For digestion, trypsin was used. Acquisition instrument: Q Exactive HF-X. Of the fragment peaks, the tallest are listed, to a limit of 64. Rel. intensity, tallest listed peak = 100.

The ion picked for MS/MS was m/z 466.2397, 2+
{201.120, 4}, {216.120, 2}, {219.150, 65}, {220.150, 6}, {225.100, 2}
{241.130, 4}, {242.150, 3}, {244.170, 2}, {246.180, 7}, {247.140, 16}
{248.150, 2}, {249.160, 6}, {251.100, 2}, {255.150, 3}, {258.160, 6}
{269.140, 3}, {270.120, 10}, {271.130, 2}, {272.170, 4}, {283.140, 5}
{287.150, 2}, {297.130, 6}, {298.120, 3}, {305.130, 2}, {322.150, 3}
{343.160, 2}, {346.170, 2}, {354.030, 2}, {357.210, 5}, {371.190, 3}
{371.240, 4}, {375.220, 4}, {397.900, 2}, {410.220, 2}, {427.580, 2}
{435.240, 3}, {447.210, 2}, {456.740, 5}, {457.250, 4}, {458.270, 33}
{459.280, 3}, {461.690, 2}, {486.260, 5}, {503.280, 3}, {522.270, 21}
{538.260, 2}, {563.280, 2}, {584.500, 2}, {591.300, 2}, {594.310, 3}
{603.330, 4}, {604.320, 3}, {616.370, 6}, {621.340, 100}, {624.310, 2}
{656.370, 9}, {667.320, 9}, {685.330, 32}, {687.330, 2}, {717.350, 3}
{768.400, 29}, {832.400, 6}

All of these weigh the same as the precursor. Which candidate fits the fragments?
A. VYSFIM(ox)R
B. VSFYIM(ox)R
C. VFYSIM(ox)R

It is C, VFYSIM(ox)R. Tally of matched b and y ions: 3 for A, 3 for B and 6 for C.

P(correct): 99%
Peak identities: {"a2": 219.150, "b2": 247.140, "y2-NH3": 305.130, "y2": 322.150, "y3-CH4SO": 371.240, "y3": 435.240, "y4-CH4SO": 458.270, "y4": 522.270, "y5-H2O": 667.320, "y5": 685.330, "y6-CH4SO": 768.400, "y6": 832.400}